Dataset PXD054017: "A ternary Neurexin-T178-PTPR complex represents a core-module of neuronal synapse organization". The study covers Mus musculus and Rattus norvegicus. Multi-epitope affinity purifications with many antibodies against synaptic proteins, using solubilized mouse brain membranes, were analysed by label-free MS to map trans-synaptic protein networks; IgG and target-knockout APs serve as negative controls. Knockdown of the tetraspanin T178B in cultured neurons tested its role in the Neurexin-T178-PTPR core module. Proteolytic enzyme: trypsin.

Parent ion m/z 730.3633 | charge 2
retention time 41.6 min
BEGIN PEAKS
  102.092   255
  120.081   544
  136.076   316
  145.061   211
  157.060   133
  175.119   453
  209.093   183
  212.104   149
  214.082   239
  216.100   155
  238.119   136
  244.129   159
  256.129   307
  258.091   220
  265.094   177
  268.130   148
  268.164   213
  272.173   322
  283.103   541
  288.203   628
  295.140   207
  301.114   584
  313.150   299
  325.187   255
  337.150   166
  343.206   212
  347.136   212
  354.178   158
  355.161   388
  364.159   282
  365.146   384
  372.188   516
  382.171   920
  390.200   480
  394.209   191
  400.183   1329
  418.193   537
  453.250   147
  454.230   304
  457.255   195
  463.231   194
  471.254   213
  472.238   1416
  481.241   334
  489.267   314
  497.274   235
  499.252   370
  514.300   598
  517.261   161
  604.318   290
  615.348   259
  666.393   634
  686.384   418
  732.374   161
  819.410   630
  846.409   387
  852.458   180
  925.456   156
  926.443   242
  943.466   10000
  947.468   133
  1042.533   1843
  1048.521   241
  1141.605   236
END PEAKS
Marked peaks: y1 +R (175.119), y2 +L (288.203), y4 +PE (514.300), y5 +T (615.348), y6 +A (686.384), y7 +C[Carbamidomethyl] (846.409), y8 +P (943.466), y8 2+ (472.238), y9 +V (1042.533), y10 +V (1141.605), b2 +GS (145.061), b5 +SSV (418.193), b6 +V (517.261), y4-NH3 (497.274), y8-H2O (925.456), y8-NH3 (926.443), y8-H2O 2+ (463.231), b3-H2O (214.082), b4-H2O (301.114), b5-H2O (400.183), b6-H2O (499.252), a5 (390.200), a6 (489.267), internal-PC[Carbamidomethyl] (258.091)
Best match: GSSSVVPC[Carbamidomethyl]ATPELR [confident, 99%]
Molecular formula: C60H102N18O22S | Explained intensity: 65% | Bond coverage: 10 of 13 | Protein: Reticulon-4 receptor-like 1 (Rtn4rl1, Q80WD0) | Residues: 275-288 | Organism: Rattus norvegicus | Residues the ladder does not order: G1-S2, P11-E12